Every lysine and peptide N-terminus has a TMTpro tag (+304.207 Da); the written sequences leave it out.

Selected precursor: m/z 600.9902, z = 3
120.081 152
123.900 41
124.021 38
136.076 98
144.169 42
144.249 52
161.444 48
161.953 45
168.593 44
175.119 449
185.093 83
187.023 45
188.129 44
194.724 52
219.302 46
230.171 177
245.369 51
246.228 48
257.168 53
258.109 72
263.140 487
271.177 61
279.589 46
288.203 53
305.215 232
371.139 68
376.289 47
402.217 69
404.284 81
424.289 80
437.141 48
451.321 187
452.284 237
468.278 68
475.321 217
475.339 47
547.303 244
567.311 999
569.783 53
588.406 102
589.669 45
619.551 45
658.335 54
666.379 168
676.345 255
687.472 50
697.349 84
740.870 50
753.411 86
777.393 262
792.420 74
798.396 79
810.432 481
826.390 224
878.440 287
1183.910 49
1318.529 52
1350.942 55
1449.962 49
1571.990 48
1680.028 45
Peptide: FDVSGLTTEQMLR
Match probability: 99%
Modifications: only the fixed ones | Elemental formula: C72[13C]7H130N18[15N]2O25S | Calculated mass: 1799.9412 Da | Share of listed intensity explained: 56% | Bonds covered: 11 of 12 | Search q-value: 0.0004 | Residues whose order the peaks leave open: Q10-M11
Peak annotations: Imm-F (120.081), y1 (175.119), internal-EQ (258.109), y2-NH3 (271.177), y2 (288.203), tag ion (305.215), y3-NH3 (402.217), a1 (424.289), b1 (452.284), y4 (547.303), b2 (567.311), y5-H2O (658.335), b3 (666.379), y5 (676.345), b4 (753.411), y6 (777.393), b5-H2O (792.420), b5 (810.432), y7 (878.440)

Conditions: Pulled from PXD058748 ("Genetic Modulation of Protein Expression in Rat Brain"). The sample was sourced from Rattus norvegicus. Recorded for this sample: material: whole brain. Proteolysis: trypsin. The mass spectrometer used was Orbitrap Fusion, with HCD as the fragmentation method.